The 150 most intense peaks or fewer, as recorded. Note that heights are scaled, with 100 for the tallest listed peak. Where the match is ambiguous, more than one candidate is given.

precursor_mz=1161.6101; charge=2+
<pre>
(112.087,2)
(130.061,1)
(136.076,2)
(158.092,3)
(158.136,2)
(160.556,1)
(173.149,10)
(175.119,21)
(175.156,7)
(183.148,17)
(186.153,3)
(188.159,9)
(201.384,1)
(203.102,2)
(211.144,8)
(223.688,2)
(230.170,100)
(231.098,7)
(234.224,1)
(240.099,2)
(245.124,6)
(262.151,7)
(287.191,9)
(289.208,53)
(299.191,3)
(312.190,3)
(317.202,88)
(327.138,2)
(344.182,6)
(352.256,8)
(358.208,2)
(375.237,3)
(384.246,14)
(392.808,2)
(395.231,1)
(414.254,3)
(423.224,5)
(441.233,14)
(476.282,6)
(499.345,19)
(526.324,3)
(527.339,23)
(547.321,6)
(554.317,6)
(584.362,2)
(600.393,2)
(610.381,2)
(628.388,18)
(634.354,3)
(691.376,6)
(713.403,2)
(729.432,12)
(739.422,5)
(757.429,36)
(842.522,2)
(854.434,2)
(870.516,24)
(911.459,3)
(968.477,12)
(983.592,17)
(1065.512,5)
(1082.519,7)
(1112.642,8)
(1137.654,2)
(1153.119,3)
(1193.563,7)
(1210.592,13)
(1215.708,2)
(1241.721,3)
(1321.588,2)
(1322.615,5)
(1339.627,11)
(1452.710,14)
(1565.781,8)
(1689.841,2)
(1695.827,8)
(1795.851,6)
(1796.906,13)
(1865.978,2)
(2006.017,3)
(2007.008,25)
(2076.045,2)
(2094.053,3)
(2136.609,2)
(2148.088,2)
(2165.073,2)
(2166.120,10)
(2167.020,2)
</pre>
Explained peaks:
- imm R-NH3, 112.087
- imm Y, 136.076
- y1-NH3, 158.092
- y1, 175.119
- internal-PI-CO, 183.148
- internal-TE-CO, 203.102
- internal-PI, 211.144
- whole tag, 230.170
- internal-TE, 231.098
- y2-NH3, 245.124
- y2, 262.151
- a1, 289.208
- internal-PIT, 312.190
- b1, 317.202
- internal-ITE, 344.182
- y3-NH3, 358.208
- y3, 375.237
- b2, 414.254
- internal-PITE, 441.233
- y4, 476.282
- a3, 499.345
- b3, 527.339
- y5, 547.321
- internal-PITEL, 554.317
- a4, 600.393
- b4-H2O, 610.381
- b4, 628.388
- y6, 634.354
- y7, 691.376
- a5, 729.432
- b5-H2O, 739.422
- b5, 757.429
- a6, 842.522
- y8, 854.434
- b6, 870.516
- y9, 911.459
- y10, 968.477
- b7, 983.592
- y11-NH3, 1065.512
- y11, 1082.519
- b8, 1112.642
- y12-NH3, 1193.563
- y12, 1210.592
- y13-NH3, 1322.615
- y13, 1339.627
- y14, 1452.710
- y15, 1565.781
- y19, 2006.017
- b19, 2148.088
Likeliest peptide: (+229.16)-SPITELLEQNGGYGSATLSR (confidence 99%)
Elemental formula: C97[13C]4H165N26[15N]O35
Calculated mass: 2321.2066 Da
Matched intensity: 78%
Backbone bonds with an ion: 19 of 19
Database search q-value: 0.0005
Protein match: Cyclin-G-associated kinase (GAK, O14976)
Residues: 326-345
Species: Homo sapiens
Order taken from the database: none

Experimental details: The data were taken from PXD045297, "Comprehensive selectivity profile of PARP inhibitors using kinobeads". The sample was taken from Homo sapiens. Sample conditions: material: lysate mix of HEK293, K-562, HepG2 cells and placenta; method: kinobeads pull-down, TMT labelled. Digestion: trypsin.